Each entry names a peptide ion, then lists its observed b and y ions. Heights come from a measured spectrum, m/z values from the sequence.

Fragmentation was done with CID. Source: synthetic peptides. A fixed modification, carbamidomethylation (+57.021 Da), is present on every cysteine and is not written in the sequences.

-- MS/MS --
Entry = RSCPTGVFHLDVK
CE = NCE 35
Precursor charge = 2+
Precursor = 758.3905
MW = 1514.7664
No.|ProductMz|RelativeIntensity|annotation
1|246.181|50|y2+
2|361.208|30|y3+
3|404.171|10|b3+
4|474.292|60|y4+
5|508.282|40|y9++
6|521.748|120|b9++
7|578.290|70|b10++
8|602.271|20|b5+
9|611.351|40|y5+
10|635.803|1000|b11++
11|636.824|160|y11++
12|659.293|30|b6+
13|680.340|20|y12++
14|685.338|330|b12++
15|905.430|110|b8+
16|1042.489|70|b9+
17|1112.610|10|y10+
18|1155.573|70|b10+
19|1270.600|150|b11+
20|1272.641|50|y11+
21|1369.668|10|b12+

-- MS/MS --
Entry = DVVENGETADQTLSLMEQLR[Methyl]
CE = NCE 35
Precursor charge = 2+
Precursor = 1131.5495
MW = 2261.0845
No.|ProductMz|RelativeIntensity|annotation
1|430.277|80|y3+
2|557.257|30|b5+
3|559.320|270|y4+
4|614.278|50|b6+
5|690.360|490|y5+
6|743.321|90|b7+
7|760.393|30|y13++
8|803.444|530|y6+
9|844.368|140|b8+
10|853.425|120|y15++
11|890.476|1000|y7+
12|910.446|90|y16++
13|915.405|80|b9+
14|974.968|230|y17++
15|1003.560|450|y8+
16|1024.502|110|y18++
17|1030.432|150|b10+
18|1104.608|460|y9+
19|1158.491|150|b11+
20|1232.667|400|y10+
21|1259.539|230|b12+
22|1347.694|400|y11+
23|1372.623|420|b13+
24|1418.731|240|y12+
25|1459.655|60|b14+
26|1519.778|570|y13+
27|1572.739|240|b15+
28|1648.821|220|y14+
29|1703.779|80|b16+
30|1705.843|290|y15+
31|1948.928|20|y17+
32|1960.880|120|b18+

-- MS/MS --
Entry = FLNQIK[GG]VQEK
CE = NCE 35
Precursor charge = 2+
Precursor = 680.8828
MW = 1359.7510
No.|ProductMz|RelativeIntensity|annotation
1|261.160|330|b2+
2|276.155|100|y2+
3|373.214|30|y5++
4|375.203|80|b3+
5|404.214|300|y3+
6|493.785|120|y7++
7|503.261|920|b4+
8|543.309|20|b8++
9|550.807|1000|y8++
10|607.349|180|y9++
11|607.830|50|b9++
12|616.345|550|b5+
13|745.420|1000|y5+
14|858.504|900|y6+
15|957.552|270|b7+
16|986.563|220|y7+
17|1085.610|150|b8+
18|1100.606|280|y8+
19|1214.653|130|b9+

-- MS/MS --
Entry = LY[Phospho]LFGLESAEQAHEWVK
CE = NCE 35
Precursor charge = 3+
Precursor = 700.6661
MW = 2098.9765
No.|ProductMz|RelativeIntensity|annotation
1|216.634|10|y3++
2|246.181|30|y2+
3|349.685|20|y5++
4|357.121|380|b2+
5|385.203|30|y6++
6|432.261|90|y3+
7|449.233|20|y7++
8|470.205|290|b3+
9|513.754|70|y8++
10|549.272|40|y9++
11|561.303|140|y4+
12|592.788|120|y10++
13|617.273|140|b4+
14|657.310|220|y11++
15|674.295|270|b5+
16|713.852|70|y12++
17|742.362|620|y13++
18|769.399|170|y6+
19|770.348|50|b13++
20|787.379|110|b6+
21|815.897|430|y14++
22|834.869|50|b14++
23|872.439|1000|y15++
24|897.458|120|y7+
25|916.422|80|b7+
26|927.909|80|b15++
27|977.443|70|b16++
28|993.953|310|y16++
29|1003.454|30|b8+
30|1026.500|100|y8+
31|1074.491|20|b9+
32|1097.537|40|y9+
33|1184.569|70|y10+
34|1203.533|20|b10+
35|1313.612|40|y11+

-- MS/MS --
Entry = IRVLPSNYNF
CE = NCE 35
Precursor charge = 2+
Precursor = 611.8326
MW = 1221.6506
No.|ProductMz|RelativeIntensity|annotation
1|270.192|30|b2+
2|280.129|110|y2+
3|369.261|30|b3+
4|443.193|60|y3+
5|472.272|110|b8++
6|482.345|1000|b4+
7|529.293|450|b9++
8|557.235|20|y4+
9|579.398|30|b5+
10|644.267|10|y5+
11|666.430|40|b6+
12|741.320|720|y6+
13|780.473|150|b7+
14|854.404|20|y7+
15|943.536|310|b8+
16|953.473|40|y8+
17|1057.579|70|b9+

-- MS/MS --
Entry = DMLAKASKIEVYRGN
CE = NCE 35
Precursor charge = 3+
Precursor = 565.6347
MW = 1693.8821
No.|ProductMz|RelativeIntensity|annotation
1|247.075|444|b2+
2|315.668|42|b6++
3|346.183|56|y3+
4|360.159|292|b3+
5|423.231|14|b8++
6|425.725|153|y7++
7|431.196|167|b4+
8|479.773|305|b9++
9|489.772|83|y8++
10|509.247|472|y4+
11|533.288|125|y9++
12|544.294|97|b10++
13|568.807|83|y10++
14|593.829|42|b11++
15|608.315|861|y5+
16|630.328|125|b6+
17|632.854|500|y11++
18|668.373|861|y12++
19|717.360|181|b7+
20|724.915|680|y13++
21|737.358|1000|y6+
22|753.411|42|b13++
23|781.922|42|b14++
24|790.435|14|y14++
25|845.455|347|b8+
26|850.442|278|y7+
27|958.539|42|b9+
28|978.537|14|y8+
29|1065.569|28|y9+
30|1136.606|28|y10+

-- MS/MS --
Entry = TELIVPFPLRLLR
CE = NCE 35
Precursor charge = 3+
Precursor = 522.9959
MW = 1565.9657
No.|ProductMz|RelativeIntensity|annotation
1|231.098|150|b2+
2|344.182|80|b3+
3|457.266|60|b4+
4|457.800|20|y7++
5|506.327|240|y8++
6|556.334|210|b5+
7|612.403|410|y10++
8|668.945|1000|y11++
9|670.472|20|y5+

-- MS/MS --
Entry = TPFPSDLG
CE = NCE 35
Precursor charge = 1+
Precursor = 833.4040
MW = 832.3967
No.|ProductMz|RelativeIntensity|annotation
1|304.150|20|y3+
2|346.176|80|b3+
3|443.229|30|b4+
4|488.235|1000|y5+
5|530.261|40|b5+
6|635.304|760|y6+
7|645.288|340|b6+
8|732.356|80|y7+
9|758.372|320|b7+

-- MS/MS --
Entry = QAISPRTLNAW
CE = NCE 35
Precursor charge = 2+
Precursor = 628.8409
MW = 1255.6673
No.|ProductMz|RelativeIntensity|annotation
1|200.103|77|b2+
2|205.097|231|y1+
3|276.134|192|y2+
4|313.187|231|b3+
5|390.177|77|y3+
6|400.219|115|b4+
7|429.235|77|y7++
8|472.751|231|y8++
9|491.277|115|b9++
10|497.272|77|b5+
11|503.261|77|y4+
12|526.796|1000|b10++
13|529.293|115|y9++
14|564.812|38|y10++
15|604.309|154|y5+
16|653.373|77|b6+
17|857.463|692|y7+
18|867.505|77|b8+
19|944.495|539|y8+
20|981.548|77|b9+
21|1052.585|154|b10+
22|1057.579|154|y9+

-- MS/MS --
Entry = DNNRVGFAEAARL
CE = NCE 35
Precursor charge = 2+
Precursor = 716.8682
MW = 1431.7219
No.|ProductMz|RelativeIntensity|annotation
1|230.077|10|b2+
2|288.203|30|y2+
3|315.682|10|y6++
4|328.659|20|b6++
5|344.120|40|b3+
6|359.240|40|y3+
7|389.216|10|y7++
8|402.193|30|b7++
9|417.727|30|y8++
10|430.277|590|y4+
11|437.712|100|b8++
12|500.221|130|b4+
13|502.233|70|b9++
14|537.752|40|b10++
15|559.320|60|y5+
16|573.270|20|b11++
17|599.290|230|b5+
18|602.333|30|y11++
19|630.357|150|y6+
20|651.321|760|b12++
21|656.311|140|b6+
22|659.355|90|y12++
23|777.425|50|y7+
24|803.379|250|b7+
25|834.447|280|y8+
26|874.417|250|b8+
27|933.515|140|y9+
28|1003.459|1000|b9+
29|1074.496|160|b10+
30|1145.533|260|b11+

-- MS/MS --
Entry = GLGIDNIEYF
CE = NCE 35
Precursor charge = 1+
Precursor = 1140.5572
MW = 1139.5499
No.|ProductMz|RelativeIntensity|annotation
1|456.245|20|b5+
2|570.288|30|b6+
3|571.276|10|y4+
4|683.372|220|b7+
5|685.319|40|y5+
6|800.346|20|y6+
7|812.415|300|b8+
8|913.430|10|y7+
9|970.452|110|y8+
10|975.478|1000|b9+